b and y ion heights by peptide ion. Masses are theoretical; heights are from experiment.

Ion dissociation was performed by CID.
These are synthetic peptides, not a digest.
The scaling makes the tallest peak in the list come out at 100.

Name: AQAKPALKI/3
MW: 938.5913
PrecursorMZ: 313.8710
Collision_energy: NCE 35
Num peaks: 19
132.102 1 y1
187.144 1 y3²⁺
200.103 31 b2
200.121 31 b4²⁺
248.648 1 b5²⁺
260.197 1 y2
271.140 11 b3
271.189 11 y5²⁺
284.166 5 b6²⁺
335.237 3 y6²⁺
340.708 1 b7²⁺
370.755 100 y7²⁺
373.281 2 y3
399.235 1 b4
434.784 18 y8²⁺
444.318 1 y4
541.371 17 y5
567.325 1 b6
680.409 1 b7

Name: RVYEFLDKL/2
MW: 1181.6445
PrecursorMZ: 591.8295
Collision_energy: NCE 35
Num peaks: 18
256.177 2 b2
260.197 17 y2
348.179 1 b5²⁺
375.224 9 y3
419.240 5 b3
462.235 1 b7²⁺
488.308 4 y4
513.779 1 y8²⁺
526.282 4 b8²⁺
548.283 24 b4
635.376 11 y5
695.351 27 b5
764.419 1 y6
808.435 82 b6
923.462 100 b7
927.482 2 y7
1026.551 2 y8
1051.557 11 b8

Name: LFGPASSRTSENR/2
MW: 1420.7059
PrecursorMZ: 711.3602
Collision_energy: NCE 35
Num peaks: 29
261.160 3 b2
289.162 48 y2
318.181 3 b3
415.234 1 b4
418.204 1 y3
425.212 1 y7²⁺
459.246 2 b9²⁺
468.728 3 y8²⁺
486.271 1 b5
504.247 1 y9²⁺
505.237 6 y4
552.773 10 y10²⁺
567.283 1 b11²⁺
573.303 30 b6
581.284 21 y11²⁺
606.284 12 y5
624.304 5 b12²⁺
654.818 7 y12²⁺
660.335 1 b7
762.385 2 y6
816.436 10 b8
849.417 1 y7
917.484 2 b9
936.449 1 y8
1004.516 6 b10
1104.539 2 y10
1133.559 100 b11
1161.561 2 y11
1247.601 18 b12

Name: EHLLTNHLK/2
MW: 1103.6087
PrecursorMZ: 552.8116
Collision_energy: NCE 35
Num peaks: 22
247.142 1 b4²⁺
256.153 1 y4²⁺
260.197 7 y2
267.109 33 b2
306.677 1 y5²⁺
363.219 6 y6²⁺
380.193 41 b3
397.256 6 y3
419.761 1 y7²⁺
423.217 7 b7²⁺
479.759 11 b8²⁺
488.290 37 y8²⁺
493.277 12 b4
511.299 20 y4
594.325 7 b5
612.346 65 y5
708.367 10 b6
725.430 88 y6
838.515 100 y7
845.426 6 b7
958.510 13 b8
975.573 1 y8

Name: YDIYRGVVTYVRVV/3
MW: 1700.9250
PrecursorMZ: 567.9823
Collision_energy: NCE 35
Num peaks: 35
217.155 1 y2
279.098 14 b2
318.197 6 y5²⁺
356.177 2 b5²⁺
368.721 24 y6²⁺
373.256 12 y3
384.687 1 b6²⁺
392.182 3 b3
418.255 17 y7²⁺
434.222 22 b7²⁺
467.790 3 y8²⁺
472.324 75 y4
483.756 43 b8²⁺
496.300 7 y9²⁺
534.280 22 b9²⁺
555.245 2 b4
574.351 1 y10²⁺
615.811 15 b10²⁺
635.388 53 y5
655.883 39 y11²⁺
665.346 6 b11²⁺
711.346 3 b5
712.425 100 y12²⁺
736.435 63 y6
743.396 13 b12²⁺
768.367 2 b6
769.938 18 y13²⁺
792.930 14 b13²⁺
835.504 20 y7
867.436 23 b7
934.572 1 y8
966.504 22 b8
991.594 1 y9
1067.552 5 b9
1230.615 1 b10

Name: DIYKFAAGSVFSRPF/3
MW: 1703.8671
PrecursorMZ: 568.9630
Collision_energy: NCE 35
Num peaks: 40
166.086 1 y1
210.124 1 y3²⁺
229.118 4 b2
263.139 14 y2
327.174 16 y5²⁺
334.176 1 b5²⁺
369.695 1 b6²⁺
376.708 5 y6²⁺
392.182 1 b3
405.213 1 b7²⁺
419.240 12 y3
420.224 4 y7²⁺
433.724 1 b8²⁺
448.735 2 y8²⁺
477.240 10 b9²⁺
484.253 2 y9²⁺
506.272 30 y4
519.772 2 y10²⁺
526.774 37 b10²⁺
593.306 1 y11²⁺
600.308 12 b11²⁺
643.824 9 b12²⁺
653.341 100 y5
657.354 1 y12²⁺
667.345 1 b5
721.875 72 b13²⁺
738.382 2 b6
738.885 22 y13²⁺
752.409 4 y6
770.401 7 b14²⁺
795.427 1 y14²⁺
809.419 3 b7
839.441 1 y7
866.441 3 b8
896.462 1 y8
953.473 13 b9
967.500 1 y9
1038.537 1 y10
1052.541 10 b10
1199.609 1 b11

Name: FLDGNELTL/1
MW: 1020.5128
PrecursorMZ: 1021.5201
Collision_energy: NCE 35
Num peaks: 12
346.234 2 y3
376.187 7 b3
433.208 2 b4
475.276 1 y4
547.251 11 b5
589.319 1 y5
646.341 13 y6
676.294 54 b6
761.368 42 y7
789.378 75 b7
874.452 4 y8
890.425 100 b8

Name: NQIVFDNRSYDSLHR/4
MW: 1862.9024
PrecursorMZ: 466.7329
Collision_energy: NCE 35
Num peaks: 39
142.425 1 y3³⁺
156.593 1 y2²⁺
175.119 5 y1
213.135 9 y3²⁺
243.109 36 b2
256.651 13 y4²⁺
264.133 1 y6³⁺
293.144 1 y7³⁺
312.178 10 y2
314.164 4 y5²⁺
345.177 2 y8³⁺
356.193 15 b3
383.192 100 y9³⁺
395.696 9 y6²⁺
421.534 10 y10³⁺
425.262 6 y3
439.212 10 y7²⁺
455.261 29 b4
494.254 2 b8²⁺
512.294 6 y4
517.262 3 y8²⁺
537.770 2 b9²⁺
563.938 2 b14³⁺
574.284 12 y9²⁺
583.960 6 y14³⁺
602.330 4 b5
619.302 2 b10²⁺
627.321 6 y5
631.797 18 y10²⁺
676.815 4 b11²⁺
705.331 74 y11²⁺
717.357 15 b6
720.331 4 b12²⁺
754.866 6 y12²⁺
790.384 1 y6
811.408 1 y13²⁺
845.403 1 b14²⁺
877.416 1 y7
987.501 1 b8

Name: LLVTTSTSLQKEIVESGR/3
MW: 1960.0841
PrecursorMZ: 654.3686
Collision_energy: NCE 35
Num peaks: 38
224.611 1 y4²⁺
227.175 9 b2
232.140 2 y2
274.145 1 y5²⁺
319.172 4 y3
326.244 5 b3
395.209 1 y7²⁺
427.292 2 b4
448.215 11 y4
459.256 3 y8²⁺
523.285 3 y9²⁺
528.339 3 b5
547.283 28 y5
586.848 4 b11²⁺
615.371 2 b6
623.344 4 y11²⁺
660.367 5 y6
673.867 3 y12²⁺
707.911 22 b13²⁺
716.419 2 b7
717.383 12 y13²⁺
757.445 9 b14²⁺
767.907 8 y14²⁺
789.410 2 y7
803.451 1 b8
818.431 51 y15²⁺
821.967 2 b15²⁺
867.965 100 y16²⁺
893.993 1 b17²⁺
916.535 2 b9
917.505 1 y8
924.507 5 y17²⁺
1044.594 2 b10
1045.564 1 y9
1172.688 1 b11
1245.680 1 y11
1301.731 3 b12
1414.815 1 b13

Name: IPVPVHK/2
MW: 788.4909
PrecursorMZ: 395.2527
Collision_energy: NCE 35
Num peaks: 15
147.113 2 y1
211.144 11 b2
240.650 1 y4²⁺
284.172 1 y2
290.184 5 y5²⁺
310.213 11 b3
322.200 1 b6²⁺
338.711 100 y6²⁺
383.240 1 y3
407.265 1 b4
480.293 32 y4
506.334 1 b5
579.361 23 y5
643.393 8 b6
676.414 26 y6

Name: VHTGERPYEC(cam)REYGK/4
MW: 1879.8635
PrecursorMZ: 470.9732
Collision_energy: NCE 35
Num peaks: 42
147.113 3 y1
184.102 1 y3²⁺
198.106 1 b4²⁺
204.134 2 y2
218.119 1 y5³⁺
227.454 1 b6³⁺
237.135 100 b2
259.805 1 b7³⁺
262.627 1 b5²⁺
271.462 1 y6³⁺
314.476 1 y7³⁺
326.674 1 y5²⁺
338.182 9 b3
340.677 7 b6²⁺
357.174 1 b9³⁺
367.198 22 y3
389.204 2 b7²⁺
395.204 1 b4
410.517 1 b10³⁺
453.215 12 y10³⁺
462.551 89 b11³⁺
496.230 5 y11³⁺
496.240 5 y4
505.565 6 b12³⁺
524.246 4 b5
535.257 21 b9²⁺
552.743 30 y8²⁺
559.919 3 b13³⁺
594.606 61 y14³⁺
601.269 23 y9²⁺
652.341 1 y5
679.320 3 y10²⁺
680.347 2 b6
693.323 1 b11²⁺
743.841 1 y11²⁺
772.352 8 y12²⁺
777.400 1 b7
812.372 1 y6
839.376 1 b13²⁺
891.405 1 y14²⁺
941.415 1 y7
1104.478 1 y8

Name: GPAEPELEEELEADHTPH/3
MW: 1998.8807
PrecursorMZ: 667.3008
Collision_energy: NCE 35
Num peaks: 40
226.119 3 b3
246.122 1 y4²⁺
253.130 1 y2
339.154 1 y6²⁺
354.177 1 y3
355.161 13 b4
403.675 1 y7²⁺
452.214 1 b5
460.217 1 y8²⁺
491.236 1 y4
524.738 1 y9²⁺
581.257 1 b6
589.260 1 y10²⁺
606.263 1 y5
653.781 1 y11²⁺
677.300 1 y6
694.341 1 b7
710.323 2 y12²⁺
774.844 2 y13²⁺
806.343 1 y7
823.371 100 y14²⁺
823.383 100 b8
823.863 96 b15²⁺
874.386 1 b16²⁺
887.892 22 y15²⁺
919.427 1 y8
923.411 39 y16²⁺
952.426 1 b9
971.937 1 y17²⁺
1048.469 1 y9
1081.468 1 b10
1177.512 1 y10
1194.552 1 b11
1306.555 1 y11
1323.595 1 b12
1394.632 1 b13
1419.639 1 y12
1509.659 1 b14
1548.681 1 y13
1646.718 1 b15

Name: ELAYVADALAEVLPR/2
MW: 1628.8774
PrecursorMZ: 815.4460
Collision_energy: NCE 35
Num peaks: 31
243.134 1 b2
272.172 55 y2
314.171 3 b3
385.256 62 y3
399.248 1 y7²⁺
477.234 6 b4
484.324 26 y4
492.280 1 y9²⁺
576.303 14 b5
577.332 2 y11²⁺
613.367 56 y5
647.340 9 b6
658.864 2 y12²⁺
684.404 65 y6
694.383 1 y13²⁺
750.925 1 y14²⁺
762.367 8 b7
797.488 31 y7
833.404 10 b8
868.525 16 y8
946.488 39 b9
983.552 31 y9
1017.525 35 b10
1054.589 68 y10
1146.568 25 b11
1153.658 27 y11
1245.636 77 b12
1316.721 9 y12
1358.720 100 b13
1387.758 3 y13
1455.773 1 b14

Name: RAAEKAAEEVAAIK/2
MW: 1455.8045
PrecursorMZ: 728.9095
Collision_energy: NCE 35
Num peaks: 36
228.146 4 b2
260.197 12 y2
299.183 5 b3
331.234 15 y3
349.701 4 b7²⁺
402.271 16 y4
414.222 5 b8²⁺
428.225 32 b4
451.253 4 y9²⁺
478.743 12 b9²⁺
501.340 34 y5
515.301 3 y10²⁺
528.278 22 b10²⁺
556.320 26 b5
563.796 49 b11²⁺
579.822 1 y11²⁺
599.315 100 b12²⁺
615.340 2 y12²⁺
627.357 24 b6
630.382 18 y6
650.859 6 y13²⁺
655.857 67 b13²⁺
698.394 36 b7
759.425 8 y7
827.437 41 b8
830.462 8 y8
901.499 10 y9
956.480 51 b9
1029.594 20 y10
1055.548 35 b10
1126.585 39 b11
1158.636 2 y11
1197.622 52 b12
1229.674 2 y12
1300.711 6 y13
1310.706 28 b13